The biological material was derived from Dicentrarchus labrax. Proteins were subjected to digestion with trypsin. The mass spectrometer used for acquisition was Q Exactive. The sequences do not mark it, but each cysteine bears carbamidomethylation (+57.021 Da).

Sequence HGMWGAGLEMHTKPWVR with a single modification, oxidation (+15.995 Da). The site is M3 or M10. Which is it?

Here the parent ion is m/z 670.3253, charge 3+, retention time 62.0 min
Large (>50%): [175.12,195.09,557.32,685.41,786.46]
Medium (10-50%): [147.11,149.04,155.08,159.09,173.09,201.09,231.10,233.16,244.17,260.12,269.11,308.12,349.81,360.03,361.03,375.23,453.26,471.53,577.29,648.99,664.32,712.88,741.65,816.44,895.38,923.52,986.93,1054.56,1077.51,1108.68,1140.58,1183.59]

HGM(ox)WGAGLEMHTKPWVR, modified at M3. Looking at y12^2 at 712.88 and y8 at 1054.56, the match is with M3, not with M10.

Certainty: high, 95%
Marked peaks:
159.09 → immonium W
175.12 → y1
195.09 → b2
269.11 → int(MH)
453.26 → y7-H2O^2
557.32 → y4
648.99 → precursor-CH4SO^3
664.32 → precursor-H2O^3
685.41 → y5
712.88 → y12^2
786.46 → y6
923.52 → y7
1054.56 → y8